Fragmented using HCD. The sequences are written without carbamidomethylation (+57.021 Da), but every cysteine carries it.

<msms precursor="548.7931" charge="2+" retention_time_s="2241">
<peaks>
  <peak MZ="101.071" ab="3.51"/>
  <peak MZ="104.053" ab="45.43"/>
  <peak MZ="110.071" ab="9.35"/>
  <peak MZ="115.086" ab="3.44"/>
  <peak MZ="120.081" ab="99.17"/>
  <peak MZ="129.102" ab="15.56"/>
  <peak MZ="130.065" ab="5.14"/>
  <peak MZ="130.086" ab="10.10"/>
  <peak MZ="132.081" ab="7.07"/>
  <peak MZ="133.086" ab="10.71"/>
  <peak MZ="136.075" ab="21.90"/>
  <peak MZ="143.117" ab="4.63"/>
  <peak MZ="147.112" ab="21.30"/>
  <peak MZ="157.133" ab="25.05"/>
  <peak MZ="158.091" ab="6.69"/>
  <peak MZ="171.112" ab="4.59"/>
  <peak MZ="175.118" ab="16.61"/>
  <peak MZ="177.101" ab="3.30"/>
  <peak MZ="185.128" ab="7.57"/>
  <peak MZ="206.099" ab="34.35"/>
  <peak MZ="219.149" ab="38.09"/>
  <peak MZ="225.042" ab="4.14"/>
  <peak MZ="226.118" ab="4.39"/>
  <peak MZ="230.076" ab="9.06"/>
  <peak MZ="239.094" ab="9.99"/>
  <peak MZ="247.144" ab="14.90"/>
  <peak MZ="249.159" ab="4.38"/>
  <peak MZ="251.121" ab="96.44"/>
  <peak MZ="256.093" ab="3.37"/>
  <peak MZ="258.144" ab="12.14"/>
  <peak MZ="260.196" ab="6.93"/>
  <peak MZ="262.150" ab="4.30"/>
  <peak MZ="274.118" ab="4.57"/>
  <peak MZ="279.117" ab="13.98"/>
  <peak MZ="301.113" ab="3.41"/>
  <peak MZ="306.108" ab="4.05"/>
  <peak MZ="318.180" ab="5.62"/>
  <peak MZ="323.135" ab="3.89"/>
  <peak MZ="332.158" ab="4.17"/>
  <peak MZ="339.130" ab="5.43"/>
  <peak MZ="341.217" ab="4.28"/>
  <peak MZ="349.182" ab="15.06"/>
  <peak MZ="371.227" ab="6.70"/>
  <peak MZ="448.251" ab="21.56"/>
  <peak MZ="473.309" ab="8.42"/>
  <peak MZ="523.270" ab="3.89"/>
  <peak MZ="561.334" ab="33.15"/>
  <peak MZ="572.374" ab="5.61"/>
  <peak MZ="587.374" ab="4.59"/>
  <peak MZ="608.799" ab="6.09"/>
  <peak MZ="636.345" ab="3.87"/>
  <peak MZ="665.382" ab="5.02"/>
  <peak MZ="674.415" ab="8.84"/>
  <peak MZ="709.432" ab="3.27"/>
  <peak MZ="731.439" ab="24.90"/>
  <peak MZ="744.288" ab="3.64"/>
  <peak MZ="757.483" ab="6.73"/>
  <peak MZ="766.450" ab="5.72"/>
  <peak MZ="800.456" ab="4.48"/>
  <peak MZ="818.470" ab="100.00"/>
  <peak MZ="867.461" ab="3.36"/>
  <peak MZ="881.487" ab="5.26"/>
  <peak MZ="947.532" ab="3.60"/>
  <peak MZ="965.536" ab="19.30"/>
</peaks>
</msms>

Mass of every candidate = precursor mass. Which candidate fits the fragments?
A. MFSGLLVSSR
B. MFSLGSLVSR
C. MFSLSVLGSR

Pick A, MFSGLLVSSR. Ion types: b and y; matched: 10 for A, 7 for B and 6 for C.

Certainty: 99%
Ion assignments:
- y1, 175.118
- y2, 262.150
- y3, 349.182
- y4, 448.251
- y5, 561.334
- y6, 674.415
- y7, 731.439
- y8, 818.470
- y9, 965.536
- b2, 279.117
- y1-NH3, 158.091
- y3-NH3, 332.158
- y8-H2O, 800.456
- y9-H2O, 947.532
- a2, 251.121
- int GL-CO, 143.117
- int GL, 171.112
- int SGL, 258.144
- int SGLL, 371.227
- immonium M, 104.053
- immonium F, 120.081